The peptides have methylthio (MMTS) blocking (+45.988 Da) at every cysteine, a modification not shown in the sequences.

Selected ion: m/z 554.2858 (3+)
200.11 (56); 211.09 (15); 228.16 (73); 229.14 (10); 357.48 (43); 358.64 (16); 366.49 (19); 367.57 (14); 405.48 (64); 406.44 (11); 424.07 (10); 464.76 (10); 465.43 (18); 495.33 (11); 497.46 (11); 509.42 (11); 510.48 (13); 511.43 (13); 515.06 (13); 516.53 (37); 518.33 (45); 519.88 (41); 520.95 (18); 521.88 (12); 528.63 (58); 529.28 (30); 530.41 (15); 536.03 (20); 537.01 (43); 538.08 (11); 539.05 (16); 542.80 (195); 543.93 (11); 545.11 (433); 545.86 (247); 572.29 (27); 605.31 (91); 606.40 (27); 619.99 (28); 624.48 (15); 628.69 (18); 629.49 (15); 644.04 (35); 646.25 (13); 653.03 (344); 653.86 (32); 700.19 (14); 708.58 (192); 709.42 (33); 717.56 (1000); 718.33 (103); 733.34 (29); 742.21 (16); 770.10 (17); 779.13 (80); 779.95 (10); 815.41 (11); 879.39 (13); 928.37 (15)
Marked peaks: a2 (200.11) | b2 (228.16) | y14^3 (516.53) | y4 (518.33) | b10-H2O^2 (519.88) | b11^2 (572.29) | y5 (605.31) | y5 13C (606.40) | b12-H2O^2 (619.99) | y12-H2O^2 (644.04) | y12^2 (653.03) | y13-H2O^2 (708.58) | y13^2 (717.56) | y6 (733.34)
Match: NLEGEKGSLQSITER
Conf.: 99%
Formula: C68H117N21O27
Error: -4.3 ppm
Intensity explained: 53%
Bond coverage: 6 of 14
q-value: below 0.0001
Organism: Bemisia tabaci
Order not fixed by the main ion series: G4-L9, I12-R15

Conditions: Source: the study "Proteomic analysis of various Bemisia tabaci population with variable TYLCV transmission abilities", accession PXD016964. The sample comes from Bemisia tabaci. Experimental condition: material: whole adult insects; medium: cotton seedlings. The proteins underwent trypsin digestion. Mass spectrometer: LTQ Orbitrap Velos. Fragment tolerance: 0.5 m/z.